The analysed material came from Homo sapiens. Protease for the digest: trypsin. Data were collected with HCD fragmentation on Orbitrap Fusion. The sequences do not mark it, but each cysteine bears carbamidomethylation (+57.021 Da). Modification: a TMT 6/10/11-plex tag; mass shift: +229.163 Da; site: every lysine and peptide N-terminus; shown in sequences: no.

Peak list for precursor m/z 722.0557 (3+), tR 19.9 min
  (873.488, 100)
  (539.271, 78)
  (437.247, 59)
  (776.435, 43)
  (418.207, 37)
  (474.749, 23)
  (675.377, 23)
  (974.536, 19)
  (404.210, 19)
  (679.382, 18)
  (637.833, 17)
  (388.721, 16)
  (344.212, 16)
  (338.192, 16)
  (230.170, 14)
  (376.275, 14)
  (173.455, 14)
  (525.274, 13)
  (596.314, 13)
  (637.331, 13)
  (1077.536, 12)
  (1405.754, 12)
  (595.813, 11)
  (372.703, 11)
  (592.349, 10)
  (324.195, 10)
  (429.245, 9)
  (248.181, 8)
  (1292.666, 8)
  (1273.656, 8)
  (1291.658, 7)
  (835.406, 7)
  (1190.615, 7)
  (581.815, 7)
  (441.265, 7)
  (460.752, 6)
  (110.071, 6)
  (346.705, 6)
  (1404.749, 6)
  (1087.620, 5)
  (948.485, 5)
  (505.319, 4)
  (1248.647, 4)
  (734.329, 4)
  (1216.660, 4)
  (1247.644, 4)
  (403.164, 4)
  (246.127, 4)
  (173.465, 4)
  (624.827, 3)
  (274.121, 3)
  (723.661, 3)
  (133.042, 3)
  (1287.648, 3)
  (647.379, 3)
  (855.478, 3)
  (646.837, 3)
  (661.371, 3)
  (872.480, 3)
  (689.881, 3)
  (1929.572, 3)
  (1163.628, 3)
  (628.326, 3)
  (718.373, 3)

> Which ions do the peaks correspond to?
376.28: y1
505.32: y2
592.35: y3
679.38: y4
776.44: y5
388.72: y5^2
873.49: y6
437.25: y6^2
974.54: y7
1087.62: y8
1216.66: y9
344.21: b1
441.27: b2
675.38: b4
338.19: b4^2
835.41: b5
418.21: b5^2
948.49: b6
474.75: b6^2
1077.54: b7
539.27: b7^2
1190.62: b8
595.81: b8^2
1291.66: b9
661.37: y4-18
855.48: y6-18
1273.66: b9-18
637.33: b9-18^2
647.38: a4
246.13: CL-28 internal
274.12: CL internal
403.16: CLE internal
734.33: PPHCLE internal
110.07: H immonium
133.04: C(cam) immonium
230.17: cleaved tag
596.31: b8^2 isotope
637.83: b9-18^2 isotope
1292.67: b9 isotope

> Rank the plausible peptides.
  NPPHCLEITPPSSEK 0.99

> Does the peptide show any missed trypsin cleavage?
Count: 0.